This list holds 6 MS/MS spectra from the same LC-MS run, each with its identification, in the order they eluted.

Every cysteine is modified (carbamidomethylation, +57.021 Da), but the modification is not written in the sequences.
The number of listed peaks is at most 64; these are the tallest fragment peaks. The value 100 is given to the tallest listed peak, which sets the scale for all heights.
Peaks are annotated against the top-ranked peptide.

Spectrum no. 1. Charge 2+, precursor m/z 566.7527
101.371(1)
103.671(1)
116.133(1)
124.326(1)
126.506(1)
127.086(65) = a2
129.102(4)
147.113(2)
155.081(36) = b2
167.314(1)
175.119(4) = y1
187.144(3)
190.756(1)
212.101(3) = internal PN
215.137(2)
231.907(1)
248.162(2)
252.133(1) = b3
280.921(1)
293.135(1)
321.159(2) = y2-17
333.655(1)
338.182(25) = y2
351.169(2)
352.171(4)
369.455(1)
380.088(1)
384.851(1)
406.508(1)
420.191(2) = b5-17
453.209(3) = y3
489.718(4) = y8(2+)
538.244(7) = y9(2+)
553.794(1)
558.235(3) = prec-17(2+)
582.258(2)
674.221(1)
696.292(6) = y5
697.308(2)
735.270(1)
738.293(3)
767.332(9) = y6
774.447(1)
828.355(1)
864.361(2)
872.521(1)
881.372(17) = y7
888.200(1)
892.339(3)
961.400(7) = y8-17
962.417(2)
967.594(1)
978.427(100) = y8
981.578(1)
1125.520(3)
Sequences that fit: {"GPPNANEDYR": 0.99}

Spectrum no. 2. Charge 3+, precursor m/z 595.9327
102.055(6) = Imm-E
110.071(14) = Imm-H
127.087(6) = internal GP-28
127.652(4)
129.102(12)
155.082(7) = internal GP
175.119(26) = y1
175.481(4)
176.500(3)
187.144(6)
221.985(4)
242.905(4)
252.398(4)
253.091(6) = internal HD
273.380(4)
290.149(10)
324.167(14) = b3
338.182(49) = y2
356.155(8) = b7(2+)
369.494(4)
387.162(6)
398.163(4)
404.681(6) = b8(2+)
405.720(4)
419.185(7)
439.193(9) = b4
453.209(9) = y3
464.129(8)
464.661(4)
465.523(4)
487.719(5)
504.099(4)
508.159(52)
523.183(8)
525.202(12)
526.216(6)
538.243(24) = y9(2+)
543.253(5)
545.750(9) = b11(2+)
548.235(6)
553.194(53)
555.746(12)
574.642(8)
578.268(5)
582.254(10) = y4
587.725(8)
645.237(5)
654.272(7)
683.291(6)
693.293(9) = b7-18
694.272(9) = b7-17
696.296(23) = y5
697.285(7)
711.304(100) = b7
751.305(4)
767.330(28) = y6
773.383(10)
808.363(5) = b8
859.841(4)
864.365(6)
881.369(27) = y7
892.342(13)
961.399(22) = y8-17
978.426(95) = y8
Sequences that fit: {"SVHDSQGPPNANEDYR": 0.99}

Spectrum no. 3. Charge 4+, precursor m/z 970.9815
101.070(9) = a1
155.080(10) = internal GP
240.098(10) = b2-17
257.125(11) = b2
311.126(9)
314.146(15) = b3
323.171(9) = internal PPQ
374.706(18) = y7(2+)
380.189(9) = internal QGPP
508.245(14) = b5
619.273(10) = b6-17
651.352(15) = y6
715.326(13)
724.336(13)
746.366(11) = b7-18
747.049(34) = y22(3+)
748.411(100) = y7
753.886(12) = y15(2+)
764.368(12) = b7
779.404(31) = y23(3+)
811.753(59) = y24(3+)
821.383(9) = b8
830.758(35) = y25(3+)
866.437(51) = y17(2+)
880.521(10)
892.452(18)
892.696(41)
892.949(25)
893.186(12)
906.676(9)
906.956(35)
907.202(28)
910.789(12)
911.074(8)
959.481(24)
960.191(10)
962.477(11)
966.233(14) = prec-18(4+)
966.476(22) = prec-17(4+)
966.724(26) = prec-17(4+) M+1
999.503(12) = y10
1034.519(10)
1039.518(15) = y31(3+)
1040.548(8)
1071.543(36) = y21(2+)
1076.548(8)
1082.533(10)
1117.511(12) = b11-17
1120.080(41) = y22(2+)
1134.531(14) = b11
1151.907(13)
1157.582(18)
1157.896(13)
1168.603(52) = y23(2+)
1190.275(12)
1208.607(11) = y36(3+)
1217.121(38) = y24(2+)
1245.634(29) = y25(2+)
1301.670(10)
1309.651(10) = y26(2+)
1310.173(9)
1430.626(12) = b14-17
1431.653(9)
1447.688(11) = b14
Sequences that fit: {"QQGPPQQGGQQQQGPPPPQGKPQGPPQQGGHPPPPQGR isolated at M+1": 0.85}

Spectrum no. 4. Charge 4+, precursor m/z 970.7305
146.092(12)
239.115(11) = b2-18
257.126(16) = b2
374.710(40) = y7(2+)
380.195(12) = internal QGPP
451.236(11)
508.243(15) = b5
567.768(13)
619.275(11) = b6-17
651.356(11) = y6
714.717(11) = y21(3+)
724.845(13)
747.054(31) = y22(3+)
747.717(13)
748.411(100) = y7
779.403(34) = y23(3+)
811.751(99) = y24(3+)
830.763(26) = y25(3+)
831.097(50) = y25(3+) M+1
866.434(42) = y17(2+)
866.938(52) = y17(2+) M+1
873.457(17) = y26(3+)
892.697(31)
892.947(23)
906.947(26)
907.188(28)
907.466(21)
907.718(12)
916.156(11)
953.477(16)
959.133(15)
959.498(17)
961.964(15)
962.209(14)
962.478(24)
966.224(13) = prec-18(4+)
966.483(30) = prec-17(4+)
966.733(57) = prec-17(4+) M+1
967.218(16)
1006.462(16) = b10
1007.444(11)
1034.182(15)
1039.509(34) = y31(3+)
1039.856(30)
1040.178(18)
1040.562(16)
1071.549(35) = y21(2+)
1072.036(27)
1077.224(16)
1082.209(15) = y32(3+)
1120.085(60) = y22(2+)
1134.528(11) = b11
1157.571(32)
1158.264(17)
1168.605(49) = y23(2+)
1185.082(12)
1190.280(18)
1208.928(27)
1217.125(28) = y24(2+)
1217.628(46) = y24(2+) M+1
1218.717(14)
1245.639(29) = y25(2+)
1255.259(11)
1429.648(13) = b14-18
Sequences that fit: {"QQGPPQQGGQQQQGPPPPQGKPQGPPQQGGHPPPPQGR": 0.90}

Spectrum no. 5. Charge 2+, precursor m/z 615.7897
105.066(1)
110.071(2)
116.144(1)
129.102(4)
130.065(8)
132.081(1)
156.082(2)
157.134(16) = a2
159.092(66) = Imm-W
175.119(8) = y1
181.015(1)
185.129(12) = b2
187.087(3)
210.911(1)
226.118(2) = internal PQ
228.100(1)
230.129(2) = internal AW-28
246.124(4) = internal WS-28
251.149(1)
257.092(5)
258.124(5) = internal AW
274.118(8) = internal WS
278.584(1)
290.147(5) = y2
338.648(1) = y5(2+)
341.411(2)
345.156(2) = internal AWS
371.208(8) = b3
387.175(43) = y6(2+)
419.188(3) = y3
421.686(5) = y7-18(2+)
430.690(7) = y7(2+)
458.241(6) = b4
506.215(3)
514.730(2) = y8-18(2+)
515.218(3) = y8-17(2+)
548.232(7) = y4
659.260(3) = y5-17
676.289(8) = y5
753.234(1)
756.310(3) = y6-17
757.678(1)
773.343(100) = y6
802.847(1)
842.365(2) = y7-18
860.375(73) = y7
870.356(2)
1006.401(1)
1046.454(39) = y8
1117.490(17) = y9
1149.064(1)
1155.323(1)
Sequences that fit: {"LAWSPQEEDR": 0.99}

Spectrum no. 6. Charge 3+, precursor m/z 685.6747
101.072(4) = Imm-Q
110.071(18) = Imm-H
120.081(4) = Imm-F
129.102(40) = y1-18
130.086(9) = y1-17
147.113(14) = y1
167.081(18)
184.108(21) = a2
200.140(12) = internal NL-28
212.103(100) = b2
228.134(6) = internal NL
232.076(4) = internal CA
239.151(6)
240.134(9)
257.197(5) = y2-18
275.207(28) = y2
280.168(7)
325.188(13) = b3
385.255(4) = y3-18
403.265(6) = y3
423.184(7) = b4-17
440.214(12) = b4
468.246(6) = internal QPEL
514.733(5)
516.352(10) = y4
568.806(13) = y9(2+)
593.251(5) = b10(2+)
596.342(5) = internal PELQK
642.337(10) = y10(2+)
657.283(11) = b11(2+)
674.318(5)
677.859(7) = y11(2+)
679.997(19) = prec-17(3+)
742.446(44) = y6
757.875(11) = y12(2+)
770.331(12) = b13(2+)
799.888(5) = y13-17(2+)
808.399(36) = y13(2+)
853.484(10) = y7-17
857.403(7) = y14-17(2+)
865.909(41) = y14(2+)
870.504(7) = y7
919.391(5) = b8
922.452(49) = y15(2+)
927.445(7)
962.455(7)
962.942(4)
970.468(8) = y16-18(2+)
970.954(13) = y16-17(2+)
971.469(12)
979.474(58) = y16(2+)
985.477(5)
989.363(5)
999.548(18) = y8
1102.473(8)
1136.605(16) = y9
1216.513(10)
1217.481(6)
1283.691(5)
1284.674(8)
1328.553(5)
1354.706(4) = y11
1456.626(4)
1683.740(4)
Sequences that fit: {"PNLDTCAFHEQPELQKK": 0.90}

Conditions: Sample: Homo sapiens. Ion dissociation was performed by HCD.